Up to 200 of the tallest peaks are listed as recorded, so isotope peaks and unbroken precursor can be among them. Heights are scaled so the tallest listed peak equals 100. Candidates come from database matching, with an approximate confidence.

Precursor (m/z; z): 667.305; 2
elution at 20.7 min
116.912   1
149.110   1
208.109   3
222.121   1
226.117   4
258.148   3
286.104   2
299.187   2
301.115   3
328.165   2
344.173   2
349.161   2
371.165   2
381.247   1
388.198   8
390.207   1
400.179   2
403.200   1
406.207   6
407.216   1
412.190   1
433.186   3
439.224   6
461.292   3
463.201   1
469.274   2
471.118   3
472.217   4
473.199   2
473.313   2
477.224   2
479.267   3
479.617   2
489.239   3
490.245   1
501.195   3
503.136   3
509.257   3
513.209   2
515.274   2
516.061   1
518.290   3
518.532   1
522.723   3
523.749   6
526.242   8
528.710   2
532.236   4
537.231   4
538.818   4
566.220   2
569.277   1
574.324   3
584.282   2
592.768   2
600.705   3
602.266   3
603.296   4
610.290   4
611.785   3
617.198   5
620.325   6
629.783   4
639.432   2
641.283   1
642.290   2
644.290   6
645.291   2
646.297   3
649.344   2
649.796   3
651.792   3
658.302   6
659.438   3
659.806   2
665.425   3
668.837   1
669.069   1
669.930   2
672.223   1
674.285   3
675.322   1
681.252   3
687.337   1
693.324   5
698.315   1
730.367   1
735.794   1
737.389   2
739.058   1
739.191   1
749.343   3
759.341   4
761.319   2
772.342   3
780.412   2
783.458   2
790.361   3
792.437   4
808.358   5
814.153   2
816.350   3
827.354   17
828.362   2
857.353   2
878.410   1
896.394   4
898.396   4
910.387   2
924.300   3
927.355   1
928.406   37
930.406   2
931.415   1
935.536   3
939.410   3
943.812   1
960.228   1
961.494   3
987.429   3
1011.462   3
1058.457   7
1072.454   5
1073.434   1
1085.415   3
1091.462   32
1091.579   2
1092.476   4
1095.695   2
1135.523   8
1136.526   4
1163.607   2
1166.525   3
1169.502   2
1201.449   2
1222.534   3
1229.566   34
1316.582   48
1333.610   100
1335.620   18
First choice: NKYTWDSYEK [secure, 99%]
Formula: C61H84N14O20
Share of listed intensity explained: 42%
Bond coverage: 8 of 9
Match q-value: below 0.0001
Neutral mass: 1332.595 Da
Annotated peaks: 226.117 -> b2-17, 258.148 -> y2-18, 388.198 -> b3-18, 406.207 -> b3, 439.224 -> y3, 489.239 -> b4-18, 490.245 -> b4-18 iso1, 526.242 -> y4, 537.231 -> y8-18(2+), 566.220 -> internal YTWD, 610.290 -> y9(2+), 641.283 -> y5, 658.302 -> precursor-18(2+), 675.322 -> b5-18, 693.324 -> b5, 790.361 -> b6-18, 808.358 -> b6, 827.354 -> y6, 828.362 -> y6 iso1, 910.387 -> y7-18, 928.406 -> y7, 1058.457 -> b8, 1073.434 -> y8-18, 1091.462 -> y8, 1169.502 -> b9-18, 1333.610 -> precursor

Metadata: Species sampled: Flavobacterium johnsoniae. The proteins underwent trypsin digestion. MS used: timsTOF Pro.